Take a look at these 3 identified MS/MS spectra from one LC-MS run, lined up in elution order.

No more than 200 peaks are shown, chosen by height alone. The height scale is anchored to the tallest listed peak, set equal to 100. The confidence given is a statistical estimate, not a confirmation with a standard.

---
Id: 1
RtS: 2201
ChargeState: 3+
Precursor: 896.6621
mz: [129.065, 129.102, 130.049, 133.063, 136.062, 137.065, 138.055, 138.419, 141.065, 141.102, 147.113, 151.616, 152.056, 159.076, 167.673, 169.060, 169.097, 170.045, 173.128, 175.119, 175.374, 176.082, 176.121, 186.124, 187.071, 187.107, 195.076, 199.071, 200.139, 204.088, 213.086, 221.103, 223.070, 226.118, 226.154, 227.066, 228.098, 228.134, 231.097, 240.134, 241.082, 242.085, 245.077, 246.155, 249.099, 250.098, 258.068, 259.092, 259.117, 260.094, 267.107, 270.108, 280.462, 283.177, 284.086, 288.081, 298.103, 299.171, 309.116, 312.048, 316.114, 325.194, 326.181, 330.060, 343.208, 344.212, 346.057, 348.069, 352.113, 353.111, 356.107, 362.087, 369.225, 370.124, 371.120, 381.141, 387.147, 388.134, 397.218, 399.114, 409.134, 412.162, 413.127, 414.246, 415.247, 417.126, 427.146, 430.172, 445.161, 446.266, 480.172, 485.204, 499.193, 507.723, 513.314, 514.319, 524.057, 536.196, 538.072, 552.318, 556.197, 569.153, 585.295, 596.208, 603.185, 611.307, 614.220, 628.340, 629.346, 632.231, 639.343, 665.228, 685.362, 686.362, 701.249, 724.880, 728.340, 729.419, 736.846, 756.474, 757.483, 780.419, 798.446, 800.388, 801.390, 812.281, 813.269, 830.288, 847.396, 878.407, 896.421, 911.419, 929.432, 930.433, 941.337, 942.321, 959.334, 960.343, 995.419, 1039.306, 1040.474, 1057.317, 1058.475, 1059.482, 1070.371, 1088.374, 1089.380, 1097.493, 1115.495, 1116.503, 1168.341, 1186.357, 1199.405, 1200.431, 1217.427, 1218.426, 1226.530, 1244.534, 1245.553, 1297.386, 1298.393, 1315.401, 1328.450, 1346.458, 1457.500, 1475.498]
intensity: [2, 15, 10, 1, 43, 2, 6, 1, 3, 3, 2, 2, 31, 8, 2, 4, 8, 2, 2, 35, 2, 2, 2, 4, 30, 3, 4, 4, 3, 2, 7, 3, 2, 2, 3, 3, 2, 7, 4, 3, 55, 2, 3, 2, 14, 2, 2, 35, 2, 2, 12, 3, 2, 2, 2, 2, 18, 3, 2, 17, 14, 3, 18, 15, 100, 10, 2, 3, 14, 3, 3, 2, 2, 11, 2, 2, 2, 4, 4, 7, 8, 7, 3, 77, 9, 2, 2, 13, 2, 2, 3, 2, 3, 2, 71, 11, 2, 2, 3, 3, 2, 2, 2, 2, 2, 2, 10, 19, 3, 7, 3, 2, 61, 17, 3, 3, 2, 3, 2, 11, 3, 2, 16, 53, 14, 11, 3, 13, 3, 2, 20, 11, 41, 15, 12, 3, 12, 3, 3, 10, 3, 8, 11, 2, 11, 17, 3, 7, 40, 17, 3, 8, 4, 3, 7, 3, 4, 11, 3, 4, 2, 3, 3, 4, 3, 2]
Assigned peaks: internal AP-CO = 141.102, internal EG-CO = 159.076, internal EG-H2O = 169.060, internal AP = 169.097, y1 = 175.119, y1 iso1 = 176.121, internal EG = 187.071, internal ED-H2O = 227.066, internal EE-CO = 231.097, internal APA = 240.134, internal EE-H2O = 241.082, internal EE-H2O iso1 = 242.085, internal ED = 245.077, y2 = 246.155, b2-H2O = 249.099, b4-H2O++ = 250.098, internal EE = 259.092, internal EE iso1 = 260.094, b2 = 267.107, internal DGD = 288.081, internal EEG-H2O = 298.103, internal EEG = 316.114, y3-NH3 = 326.181, y3 = 343.208, y3 iso1 = 344.212, internal EEE-H2O = 370.124, internal EEE = 388.134, y4-NH3 = 397.218, b3-H2O = 412.162, y4 = 414.246, y4 iso1 = 415.247, internal EDGD = 417.126, b3 = 430.172, b8-H3PO4++ = 480.172, b4-H2O = 499.193, y5 = 513.314, y5 iso1 = 514.319, b5-H2O = 614.220, y6 = 628.340, y6 iso1 = 629.346, b5 = 632.231, y7 = 685.362, y7 iso1 = 686.362, b6-H3PO4 = 701.249, y8 = 800.388, y8 iso1 = 801.390, b7-H3PO4 = 830.288, y9-H2O = 911.419, y9 = 929.432, y9 iso1 = 930.433, b8-H3PO4 = 959.334, b8-H3PO4 iso1 = 960.343, b8-H2O = 1039.306, b8 = 1057.317, y10 = 1058.475, y10 iso1 = 1059.482, b9-H3PO4 = 1088.374, b9-H3PO4 iso1 = 1089.380, y11-H2O = 1097.493, y11 = 1115.495, y11 iso1 = 1116.503, b9-H2O = 1168.341, b9 = 1186.357, b10-H3PO4 = 1217.427, b10-H3PO4 iso1 = 1218.426, y12-H2O = 1226.530, y12 = 1244.534, b10-H2O = 1297.386, b10-H2O iso1 = 1298.393, b10 = 1315.401, b11-H3PO4 = 1346.458, b12-H3PO4 = 1475.498
Possible peptides:
1) EHYSDS[Phospho]EEEEEEGEEDGDVAPAR (confidence 95%)
Chemical formula: C104H151N28O54P
Theoretical neutral mass: 2686.9668 Da
Backbone bonds with an ion: 18 of 22
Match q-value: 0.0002

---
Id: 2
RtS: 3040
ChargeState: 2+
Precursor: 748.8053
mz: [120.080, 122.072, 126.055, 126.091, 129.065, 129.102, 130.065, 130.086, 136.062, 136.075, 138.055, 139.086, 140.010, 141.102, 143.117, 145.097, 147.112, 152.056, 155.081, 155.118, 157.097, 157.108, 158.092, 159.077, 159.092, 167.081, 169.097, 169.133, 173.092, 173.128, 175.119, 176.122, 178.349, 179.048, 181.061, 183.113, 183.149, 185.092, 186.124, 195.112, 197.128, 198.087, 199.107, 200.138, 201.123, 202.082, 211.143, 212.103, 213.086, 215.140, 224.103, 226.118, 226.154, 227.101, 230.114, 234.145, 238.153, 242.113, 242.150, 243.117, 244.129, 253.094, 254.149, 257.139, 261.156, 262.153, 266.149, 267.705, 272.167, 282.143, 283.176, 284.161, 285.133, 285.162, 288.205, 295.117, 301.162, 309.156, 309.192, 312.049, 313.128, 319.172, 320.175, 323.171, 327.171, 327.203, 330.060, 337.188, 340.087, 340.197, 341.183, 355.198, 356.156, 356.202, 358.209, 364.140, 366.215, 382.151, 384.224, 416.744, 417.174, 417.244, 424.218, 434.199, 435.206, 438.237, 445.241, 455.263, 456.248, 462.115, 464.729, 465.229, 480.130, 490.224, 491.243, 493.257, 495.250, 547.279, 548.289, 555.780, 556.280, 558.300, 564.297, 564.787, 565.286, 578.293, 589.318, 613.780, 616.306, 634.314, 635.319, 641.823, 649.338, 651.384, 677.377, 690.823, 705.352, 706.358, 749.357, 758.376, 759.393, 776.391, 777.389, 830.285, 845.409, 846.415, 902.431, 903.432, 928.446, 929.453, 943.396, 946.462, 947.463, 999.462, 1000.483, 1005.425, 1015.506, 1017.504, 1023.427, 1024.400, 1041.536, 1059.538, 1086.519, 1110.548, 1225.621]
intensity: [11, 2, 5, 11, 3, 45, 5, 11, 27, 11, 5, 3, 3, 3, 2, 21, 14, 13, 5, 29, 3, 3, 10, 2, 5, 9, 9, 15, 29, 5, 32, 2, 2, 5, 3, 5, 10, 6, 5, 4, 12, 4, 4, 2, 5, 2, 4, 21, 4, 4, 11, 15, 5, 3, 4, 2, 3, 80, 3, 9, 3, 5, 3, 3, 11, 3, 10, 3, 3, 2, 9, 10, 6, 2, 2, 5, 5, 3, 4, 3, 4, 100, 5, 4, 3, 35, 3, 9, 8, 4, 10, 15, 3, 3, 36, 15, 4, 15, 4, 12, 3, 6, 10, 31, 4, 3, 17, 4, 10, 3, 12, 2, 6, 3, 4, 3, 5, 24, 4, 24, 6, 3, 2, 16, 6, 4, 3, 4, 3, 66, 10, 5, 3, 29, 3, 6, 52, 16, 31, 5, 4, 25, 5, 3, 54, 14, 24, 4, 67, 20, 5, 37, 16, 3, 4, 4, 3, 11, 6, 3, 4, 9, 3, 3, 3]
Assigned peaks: a2 = 145.097, b2-H2O = 155.081, y1-H2O = 157.108, y1-NH3 = 158.092, internal AS = 159.077, b2 = 173.092, internal SI-CO = 173.128, y1 = 175.119, y1 iso1 = 176.122, internal SI-H2O = 183.113, internal LT-H2O = 197.128, internal SI = 201.123, internal AAS-H2O = 212.103, internal LT = 215.140, internal AAS = 230.114, b3-H3PO4 = 242.113, b3-H3PO4 iso1 = 243.117, y2 = 262.153, y3-H2O = 301.162, y3 = 319.172, y3 iso1 = 320.175, b3 = 340.087, b4-H3PO4 = 355.198, b4-H3PO4 iso1 = 356.202, y4-NH3 = 417.174, y4 = 434.199, y4 iso1 = 435.206, b5-H3PO4 = 456.248, y5 = 547.279, y6-H2O = 616.306, y6 = 634.314, y6 iso1 = 635.319, y7 = 705.352, y7 iso1 = 706.358, y8-H2O = 758.376, y8 = 776.391, y8 iso1 = 777.389, y9-H3PO4 = 845.409, y9-H3PO4 iso1 = 846.415, y10-H3PO4 = 946.462, y10-H3PO4 iso1 = 947.463, y11-H3PO4 = 1059.538
Possible peptides:
1) TAS[Phospho]LTS[Phospho]AASIDGSR (confidence 98%)
Chemical formula: C53H95N17O29P2
Theoretical neutral mass: 1495.5957 Da
Backbone bonds with an ion: 10 of 13
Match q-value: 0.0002

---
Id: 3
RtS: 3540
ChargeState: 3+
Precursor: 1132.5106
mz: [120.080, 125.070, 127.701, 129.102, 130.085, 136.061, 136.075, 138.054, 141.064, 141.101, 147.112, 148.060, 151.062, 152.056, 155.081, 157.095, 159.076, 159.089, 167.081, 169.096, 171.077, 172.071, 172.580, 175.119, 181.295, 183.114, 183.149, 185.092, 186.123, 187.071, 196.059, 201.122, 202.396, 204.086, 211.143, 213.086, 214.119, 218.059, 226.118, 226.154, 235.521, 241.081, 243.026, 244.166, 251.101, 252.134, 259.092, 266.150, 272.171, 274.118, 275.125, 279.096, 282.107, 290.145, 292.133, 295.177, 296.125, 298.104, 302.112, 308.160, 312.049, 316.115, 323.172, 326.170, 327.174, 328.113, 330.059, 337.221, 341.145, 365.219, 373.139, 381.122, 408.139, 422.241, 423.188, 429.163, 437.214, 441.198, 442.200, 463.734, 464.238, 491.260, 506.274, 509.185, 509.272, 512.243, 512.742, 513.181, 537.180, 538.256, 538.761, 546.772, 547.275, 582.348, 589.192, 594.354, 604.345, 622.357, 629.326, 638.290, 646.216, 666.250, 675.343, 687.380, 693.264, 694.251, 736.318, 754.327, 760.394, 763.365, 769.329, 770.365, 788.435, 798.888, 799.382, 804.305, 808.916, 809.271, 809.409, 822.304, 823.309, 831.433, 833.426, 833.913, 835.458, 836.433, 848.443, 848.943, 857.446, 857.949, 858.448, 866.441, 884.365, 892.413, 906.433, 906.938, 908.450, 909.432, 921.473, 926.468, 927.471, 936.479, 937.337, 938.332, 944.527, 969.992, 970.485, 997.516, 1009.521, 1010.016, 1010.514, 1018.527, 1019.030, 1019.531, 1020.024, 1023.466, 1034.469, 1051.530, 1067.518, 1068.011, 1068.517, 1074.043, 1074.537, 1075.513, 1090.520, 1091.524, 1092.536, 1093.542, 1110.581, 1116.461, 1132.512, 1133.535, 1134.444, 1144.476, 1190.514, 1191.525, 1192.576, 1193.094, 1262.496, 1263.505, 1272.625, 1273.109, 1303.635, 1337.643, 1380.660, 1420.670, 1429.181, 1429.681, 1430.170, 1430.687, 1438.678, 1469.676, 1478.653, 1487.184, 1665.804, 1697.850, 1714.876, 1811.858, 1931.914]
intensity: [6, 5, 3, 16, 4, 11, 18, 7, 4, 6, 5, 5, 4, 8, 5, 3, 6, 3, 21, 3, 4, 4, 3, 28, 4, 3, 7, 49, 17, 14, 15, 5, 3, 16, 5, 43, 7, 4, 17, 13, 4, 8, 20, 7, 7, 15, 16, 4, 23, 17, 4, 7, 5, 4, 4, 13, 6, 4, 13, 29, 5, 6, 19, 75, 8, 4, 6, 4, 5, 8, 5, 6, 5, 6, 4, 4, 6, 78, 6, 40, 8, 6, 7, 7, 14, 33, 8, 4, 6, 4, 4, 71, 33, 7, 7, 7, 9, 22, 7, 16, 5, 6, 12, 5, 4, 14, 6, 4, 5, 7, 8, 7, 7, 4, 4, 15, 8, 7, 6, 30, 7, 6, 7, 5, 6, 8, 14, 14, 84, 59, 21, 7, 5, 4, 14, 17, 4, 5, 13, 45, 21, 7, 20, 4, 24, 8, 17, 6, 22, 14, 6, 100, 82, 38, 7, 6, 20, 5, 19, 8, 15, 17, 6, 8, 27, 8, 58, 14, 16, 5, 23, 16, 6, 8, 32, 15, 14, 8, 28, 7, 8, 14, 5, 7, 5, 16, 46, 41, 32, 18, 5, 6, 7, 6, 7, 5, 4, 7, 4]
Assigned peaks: imm(Y) = 136.075, internal AP-CO = 141.101, internal PG = 155.081, internal AP = 169.096, y1 = 175.119, internal SI-H2O = 183.114, internal PL-CO = 183.149, a2 = 185.092, internal SI = 201.122, internal PL = 211.143, b2 = 213.086, internal C[Carbamidomethyl]G = 218.059, internal QP = 226.118, internal PPG = 252.134, internal APP = 266.150, y2 = 272.171, b3-H2O = 308.160, internal QPP = 323.172, b3 = 326.170, b3 iso1 = 327.174, internal PPGL = 365.219, internal C[Carbamidomethyl]GY = 381.122, internal PPGLG = 422.241, b4-H2O = 423.188, internal DPSE = 429.163, b4 = 441.198, b4 iso1 = 442.200, y8++ = 463.734, y8++ iso1 = 464.238, internal PPGLGS = 509.272, b5 = 538.256, y10-H3PO4++ = 546.772, y10-H3PO4++ iso1 = 547.275, y5 = 582.348, y13-H3PO4++ = 675.343, internal PSEC[Carbamidomethyl]GY = 694.251, b7-H2O = 736.318, b7 = 754.327, y15-H3PO4++ = 760.394, y16-H3PO4++ = 808.916, y17-H3PO4++ = 857.446, y17-H3PO4++ iso1 = 857.949, y17-H3PO4++ iso2 = 858.448, y17++ = 906.433, y17++ iso1 = 906.938, y8-H2O = 908.450, y8-NH3 = 909.432, y19-H3PO4++ = 921.473, y8 = 926.468, y8 iso1 = 927.471, y20-H3PO4++ = 969.992, y21-H3PO4++ = 1018.527, y21-H3PO4++ iso1 = 1019.030, y21-H3PO4++ iso2 = 1019.531, y21-H3PO4++ iso3 = 1020.024, y21++ = 1067.518, y21++ iso1 = 1068.011, y21++ iso2 = 1068.517, y10-H3PO4 = 1092.536, y10-H3PO4 iso1 = 1093.542, parent+++ = 1132.512, b10 = 1134.444, y10 = 1190.514, y10 iso1 = 1191.525, b11 = 1262.496, b11 iso1 = 1263.505, y27-H3PO4++ = 1380.660, y28-H3PO4++ = 1429.181, y28-H3PO4++ iso1 = 1429.681, y17 = 1811.858
Possible peptides:
1) DPLDPSEC[Carbamidomethyl]GYQPPGAPPGLGSIPS[Phospho]PSC[Carbamidomethyl]GPRPR (confidence 90%)
Chemical formula: C142H220N41O50PS2
Theoretical neutral mass: 3394.5112 Da
Backbone bonds with an ion: 13 of 31
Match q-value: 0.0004

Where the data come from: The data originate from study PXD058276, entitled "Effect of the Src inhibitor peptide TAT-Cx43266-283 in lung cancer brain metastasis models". The specimen is from Mus musculus. Sample details: extract: phosphopeptides (titanium dioxide enrichment). Proteolysis was carried out with trypsin. The mass spectrometer was Q Exactive.